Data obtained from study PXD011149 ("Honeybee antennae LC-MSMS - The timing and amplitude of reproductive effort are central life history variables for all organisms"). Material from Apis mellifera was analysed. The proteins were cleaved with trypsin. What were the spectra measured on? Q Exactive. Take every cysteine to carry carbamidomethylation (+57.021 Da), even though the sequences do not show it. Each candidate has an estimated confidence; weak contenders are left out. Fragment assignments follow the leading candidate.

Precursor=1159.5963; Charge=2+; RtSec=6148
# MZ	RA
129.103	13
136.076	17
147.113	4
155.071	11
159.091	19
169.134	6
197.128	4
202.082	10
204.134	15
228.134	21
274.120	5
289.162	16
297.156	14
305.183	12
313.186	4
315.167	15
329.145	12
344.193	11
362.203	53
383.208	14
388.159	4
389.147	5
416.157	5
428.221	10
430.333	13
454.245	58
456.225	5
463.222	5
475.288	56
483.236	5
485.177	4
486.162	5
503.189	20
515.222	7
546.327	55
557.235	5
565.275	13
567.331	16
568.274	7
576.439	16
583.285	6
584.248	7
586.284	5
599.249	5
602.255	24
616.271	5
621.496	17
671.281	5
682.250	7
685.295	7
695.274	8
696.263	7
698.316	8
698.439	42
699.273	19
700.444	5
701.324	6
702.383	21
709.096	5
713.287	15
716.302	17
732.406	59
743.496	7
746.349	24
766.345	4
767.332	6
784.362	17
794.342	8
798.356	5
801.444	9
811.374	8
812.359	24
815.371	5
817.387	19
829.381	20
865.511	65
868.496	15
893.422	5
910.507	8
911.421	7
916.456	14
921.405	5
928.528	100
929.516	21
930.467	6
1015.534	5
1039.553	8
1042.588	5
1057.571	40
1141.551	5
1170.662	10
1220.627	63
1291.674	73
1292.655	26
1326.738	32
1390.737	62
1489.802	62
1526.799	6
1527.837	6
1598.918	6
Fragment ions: 147.113 y1 +K | 204.134 y2 +G | 305.183 y3 +T | 362.203 y4 +G | 475.288 y5 +I | 546.327 y6 +A | 732.406 y7 +W | 928.528 y9 +PV | 1057.571 y10 +E | 1220.627 y11 +Y | 1291.674 y12 +A | 1390.737 y13 +V | 1489.802 y14 +V | 228.134 b2 +IN | 315.167 b3 +S | 616.271 b5 +WD | 829.381 b7 +NV | 129.103 y1-H2O | 344.193 y4-H2O | 910.507 y9-H2O | 1039.553 y10-H2O | 297.156 b3-H2O | 483.236 b4-H2O | 599.249 b5-NH3 | 713.287 b6-NH3 | 811.374 b7-H2O | 812.359 b7-NH3 | 911.421 b8-NH3 | 169.134 int(PV-CO) | 197.128 int(PV) | 202.082 int(NS) | 274.120 int(SW) | 313.186 int(NVV) | 329.145 int(DNV) | 383.208 int(PVW) | 388.159 int(NSW) | 389.147 int(SWD) | 416.157 int(WDN) | 454.245 int(PVWA) | 463.222 int(VAYE) | 503.189 int(NSWD) | 515.222 int(WDNV) | 567.331 int(PVWAI) | 136.076 imm(Y) | 159.091 imm(W)
Shortlist:
1) INSWDNVVVAYEPVWAIGTGK: 99%
Molecular formula: C108H160N26O31
Monoisotopic mass: 2317.1743 Da
Precursor error: +1.6 ppm
Intensity explained: 61%
Cleavages seen: 16 of 20
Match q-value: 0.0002
Order taken from the database: I1-N2, W4-D5, N6-V7, P13-V14